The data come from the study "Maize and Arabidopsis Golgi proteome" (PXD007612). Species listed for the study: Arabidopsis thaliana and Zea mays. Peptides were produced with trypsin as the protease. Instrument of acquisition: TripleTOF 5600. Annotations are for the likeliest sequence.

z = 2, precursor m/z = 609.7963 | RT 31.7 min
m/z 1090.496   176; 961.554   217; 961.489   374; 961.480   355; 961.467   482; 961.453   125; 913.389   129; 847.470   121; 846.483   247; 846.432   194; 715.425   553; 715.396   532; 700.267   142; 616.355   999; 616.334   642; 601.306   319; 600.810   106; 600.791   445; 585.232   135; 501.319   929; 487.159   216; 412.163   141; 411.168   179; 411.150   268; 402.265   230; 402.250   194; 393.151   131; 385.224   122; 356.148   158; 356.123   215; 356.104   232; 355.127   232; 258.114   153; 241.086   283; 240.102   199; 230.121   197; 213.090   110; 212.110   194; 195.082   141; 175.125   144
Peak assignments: 175.13 y1+ +R | 402.25 y3+ +NL | 501.32 y4+ +V | 616.33 y5+ +D | 715.40 y6+ +V | 846.43 y7+ +M | 961.48 y8+ +D | 1090.50 y9+ +E | 258.11 b2+ +QE | 385.22 y3-NH3+ | 240.10 b2-H2O+ | 241.09 b2-NH3+ | 355.13 b3-H2O+ | 356.10 b3-NH3+ | 487.16 b4-NH3+ | 585.23 b5-H2O+ | 700.27 b6-H2O+ | 913.39 b8-H2O+ | 230.12 a2+ | 600.79 parent-H2O++
Putative peptide: QEDMVDVNLR
Conf.: secure, 99%
Alternative assignments: n/a
Modifications: none
Chemical formula: C49H83N15O19S
Error: +5.7 ppm
Explained intensity: 52%
Order not fixed by the main ion series: N8-L9